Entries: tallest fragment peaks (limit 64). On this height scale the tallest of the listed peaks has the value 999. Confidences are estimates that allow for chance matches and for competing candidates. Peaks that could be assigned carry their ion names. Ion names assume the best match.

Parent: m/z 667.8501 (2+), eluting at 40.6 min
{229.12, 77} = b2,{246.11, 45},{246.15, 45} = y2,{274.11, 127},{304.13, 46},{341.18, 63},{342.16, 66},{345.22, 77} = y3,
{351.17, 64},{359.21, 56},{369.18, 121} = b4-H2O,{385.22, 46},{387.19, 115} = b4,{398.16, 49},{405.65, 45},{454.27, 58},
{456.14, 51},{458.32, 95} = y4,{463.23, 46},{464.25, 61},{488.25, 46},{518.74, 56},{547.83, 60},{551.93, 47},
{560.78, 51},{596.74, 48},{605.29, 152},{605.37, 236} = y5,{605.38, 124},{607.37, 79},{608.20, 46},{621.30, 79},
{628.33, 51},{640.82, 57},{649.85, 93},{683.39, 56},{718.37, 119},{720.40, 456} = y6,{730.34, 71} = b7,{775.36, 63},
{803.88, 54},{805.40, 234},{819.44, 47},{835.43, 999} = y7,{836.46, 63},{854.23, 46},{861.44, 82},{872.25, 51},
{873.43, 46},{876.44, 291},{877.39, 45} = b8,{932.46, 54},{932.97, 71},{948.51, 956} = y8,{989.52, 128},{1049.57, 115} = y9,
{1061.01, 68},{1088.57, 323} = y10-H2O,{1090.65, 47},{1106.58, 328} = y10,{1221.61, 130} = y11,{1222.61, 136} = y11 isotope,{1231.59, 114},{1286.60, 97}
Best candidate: LDGTLDDFIVAR
Probability: 0.99
Modified residues: none
Monoisotopic mass: 1333.6878 Da
Mass error: -1.6 ppm
Matched intensity: 55%
Backbone bonds with an ion: 10 of 11
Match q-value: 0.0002
Measured neutral mass: 1333.686 Da
Specificity: one end was not made by the enzyme
Order taken from the database: A11-R12

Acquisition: Organisms in this study: Saccharomyces cerevisiae and Escherichia coli str. K-12 substr. W3110. The study develops a workflow to enrich newly synthesised proteins labelled by BONCAT (azidohomoalanine) using click chemistry and streptavidin affinity capture for metaproteomics. It was tested on a mixture of AHA-labelled E. coli shifted from glucose to lactose and unlabelled yeast. It was then applied to a laboratory biogas reactor community shifted from glucose to ethanol. Conditions of this sample: extract: newly synthesised protein eluate (amino acid-blocked streptavidin beads). Digest: trypsin. Data were collected on Bruker Daltonics timsTOF series.